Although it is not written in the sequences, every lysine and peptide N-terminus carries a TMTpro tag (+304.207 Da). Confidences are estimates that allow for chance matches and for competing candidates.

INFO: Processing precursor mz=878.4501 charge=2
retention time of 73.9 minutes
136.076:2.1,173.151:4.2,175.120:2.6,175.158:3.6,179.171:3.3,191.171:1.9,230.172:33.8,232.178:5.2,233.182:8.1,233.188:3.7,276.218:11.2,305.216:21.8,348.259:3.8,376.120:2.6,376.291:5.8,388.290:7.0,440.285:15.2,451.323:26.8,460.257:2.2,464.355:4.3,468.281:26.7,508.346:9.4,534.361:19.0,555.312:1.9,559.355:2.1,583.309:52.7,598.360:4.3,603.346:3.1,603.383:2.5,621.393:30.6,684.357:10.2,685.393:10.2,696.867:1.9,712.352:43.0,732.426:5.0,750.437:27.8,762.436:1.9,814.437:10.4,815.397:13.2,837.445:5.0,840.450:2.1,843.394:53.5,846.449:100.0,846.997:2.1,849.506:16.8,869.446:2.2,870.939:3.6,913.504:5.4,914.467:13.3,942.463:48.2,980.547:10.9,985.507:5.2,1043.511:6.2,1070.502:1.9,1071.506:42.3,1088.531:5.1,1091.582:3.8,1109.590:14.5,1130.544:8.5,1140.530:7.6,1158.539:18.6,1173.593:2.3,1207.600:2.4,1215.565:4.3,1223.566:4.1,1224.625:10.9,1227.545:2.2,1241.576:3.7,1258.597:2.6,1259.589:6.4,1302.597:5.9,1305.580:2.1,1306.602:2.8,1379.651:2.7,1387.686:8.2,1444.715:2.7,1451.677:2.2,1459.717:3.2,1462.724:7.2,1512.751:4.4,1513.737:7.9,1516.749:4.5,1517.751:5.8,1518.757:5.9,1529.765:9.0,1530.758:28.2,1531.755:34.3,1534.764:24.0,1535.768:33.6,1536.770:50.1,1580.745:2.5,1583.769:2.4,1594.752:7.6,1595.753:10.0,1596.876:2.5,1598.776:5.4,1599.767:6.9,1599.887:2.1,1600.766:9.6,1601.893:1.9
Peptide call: YDEMVESM(+15.99)K (firm)
Elemental formula: C63[13C]14H124N12[15N]4O25S2
Theoretical neutral mass: 1754.8716 Da
Precursor error: +8.0 ppm
Intensity explained: 59%
Backbone bonds with an ion: 8 of 8
Precursor neutral mass: 1754.886 Da
Residues the ladder does not order: none
Matched peaks:
Y immonium	136.076
whole tag	305.216
internal DEM	376.120
a1	440.285
y1	451.323
b1	468.281
y2-CH4SO	534.361
a2	555.312
b2	583.309
y2	598.360
y3-CH4SO	621.393
a3	684.357
y3	685.393
b3	712.352
y4-CH4SO	750.437
y4	814.437
a4	815.397
b4	843.394
p-CH4SO++	846.449
y5-CH4SO	849.506
p-H2O++	869.446
y5	913.504
a5	914.467
b5	942.463
y6-CH4SO	980.547
a6	1043.511
b6	1071.506
y7-CH4SO	1109.590
a7	1130.544
b7-H2O	1140.530
b7	1158.539
y7	1173.593
y8-CH4SO	1224.625
b8-CH4SO	1241.576
b8	1305.580

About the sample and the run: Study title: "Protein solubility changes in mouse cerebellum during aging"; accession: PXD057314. Organism(s): Mus musculus. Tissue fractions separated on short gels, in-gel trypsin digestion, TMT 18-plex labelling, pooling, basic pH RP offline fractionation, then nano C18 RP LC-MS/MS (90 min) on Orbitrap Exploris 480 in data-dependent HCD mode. Sample details: run type: fraction series; material: cerebellum; fraction: 64. Proteins were digested with trypsin. Note that the data were acquired on Orbitrap Exploris 480 with HCD fragmentation.